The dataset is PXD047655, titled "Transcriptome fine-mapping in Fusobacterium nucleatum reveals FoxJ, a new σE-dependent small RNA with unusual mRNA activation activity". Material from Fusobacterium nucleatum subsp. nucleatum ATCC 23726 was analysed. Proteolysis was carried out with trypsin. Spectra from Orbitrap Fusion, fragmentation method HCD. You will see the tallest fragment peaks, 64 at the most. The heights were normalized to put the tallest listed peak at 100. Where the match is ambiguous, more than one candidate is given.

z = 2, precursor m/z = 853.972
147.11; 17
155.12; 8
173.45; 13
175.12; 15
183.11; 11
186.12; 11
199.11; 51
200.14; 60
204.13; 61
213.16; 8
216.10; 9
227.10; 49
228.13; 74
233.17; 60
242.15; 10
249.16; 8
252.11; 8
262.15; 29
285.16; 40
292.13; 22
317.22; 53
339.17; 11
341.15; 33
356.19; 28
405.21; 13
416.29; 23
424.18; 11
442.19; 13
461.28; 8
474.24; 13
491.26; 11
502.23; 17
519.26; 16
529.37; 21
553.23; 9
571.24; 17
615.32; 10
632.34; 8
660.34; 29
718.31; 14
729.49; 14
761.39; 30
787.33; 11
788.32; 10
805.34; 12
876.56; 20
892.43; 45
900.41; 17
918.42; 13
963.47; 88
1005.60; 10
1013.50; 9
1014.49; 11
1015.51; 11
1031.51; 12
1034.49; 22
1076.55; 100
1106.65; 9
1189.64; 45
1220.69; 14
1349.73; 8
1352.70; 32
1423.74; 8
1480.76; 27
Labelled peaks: 147.11 is y1, 186.12 is y2-18, 204.13 is y2, 233.17 is a2, 317.22 is y3, 341.15 is int PEN, 416.29 is y4, 442.19 is int PENT, 461.28 is int FSIL, 529.37 is y5, 571.24 is int PENTE, 718.31 is int PENTEF, 729.49 is y7, 876.56 is y8, 1005.60 is y9, 1106.65 is y10, 1220.69 is y11, 1349.73 is y12
Potential peptides:
  FIPENTEFSILVIGK	0.99
Modified residues: none | Formula: C81H127N17O23 | Intensity explained: 27% | Cleavages seen: 11 of 14 | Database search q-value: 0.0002 | From protein: Lipoprotein (HMPREF0397_0201, D5RAG6) | Protein positions: 113-127 | Protein's organism: Fusobacterium nucleatum
Probable second peptide in the scan: NIGAYIIAMTGNINSR/2 at m/z 854.45, with 175.12 is y1, 228.13 is b2, 262.15 is y2, 285.16 is b3, 356.19 is b4, 519.26 is b5, 632.34 is b6, 660.34 is y6, 761.39 is y7, 892.43 is y8, 963.47 is y9, 1076.55 is y10, 1189.64 is y11, 1352.70 is y12, 1423.74 is y13, 1480.76 is y14